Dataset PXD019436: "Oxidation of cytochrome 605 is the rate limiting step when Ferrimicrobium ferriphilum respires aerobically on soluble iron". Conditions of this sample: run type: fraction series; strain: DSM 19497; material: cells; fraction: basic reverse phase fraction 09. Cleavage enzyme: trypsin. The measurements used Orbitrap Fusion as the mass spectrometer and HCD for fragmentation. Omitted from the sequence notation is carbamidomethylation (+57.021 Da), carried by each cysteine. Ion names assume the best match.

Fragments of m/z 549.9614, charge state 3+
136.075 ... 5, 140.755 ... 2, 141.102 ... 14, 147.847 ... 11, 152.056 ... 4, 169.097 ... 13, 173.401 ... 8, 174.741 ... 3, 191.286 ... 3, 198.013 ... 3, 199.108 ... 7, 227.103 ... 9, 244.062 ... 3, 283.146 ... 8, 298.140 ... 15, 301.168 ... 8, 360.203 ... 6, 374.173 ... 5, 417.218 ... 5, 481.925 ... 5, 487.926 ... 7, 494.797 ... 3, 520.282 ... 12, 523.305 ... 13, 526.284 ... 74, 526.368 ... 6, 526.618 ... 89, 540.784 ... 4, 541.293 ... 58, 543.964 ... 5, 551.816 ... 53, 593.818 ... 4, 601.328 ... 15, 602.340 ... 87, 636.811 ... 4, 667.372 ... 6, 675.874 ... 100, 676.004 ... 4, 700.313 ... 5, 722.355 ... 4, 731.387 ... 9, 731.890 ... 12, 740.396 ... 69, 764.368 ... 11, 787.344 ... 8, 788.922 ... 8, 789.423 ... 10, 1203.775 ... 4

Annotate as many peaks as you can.
675.87,y13++
526.62,y15+++ isotope
602.34,y12++
526.28,y15+++
740.40,y14++
551.82,y11++
298.14,b3
141.10,a2
523.31,y10++
169.10,b2
731.89,y14-H2O++ isotope
789.42,y15++ isotope
731.39,y14-H2O++
227.10,internal-PQ(+0.98)
788.92,y15++
199.11,internal-PQ(+0.98)-CO
360.20,y6++
543.96,precursor-H2O+++
374.17,internal-PQ(+0.98)F
494.80,y9++

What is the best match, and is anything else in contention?
- APQ(+0.98)FTGGGIVHGPRPR [very high]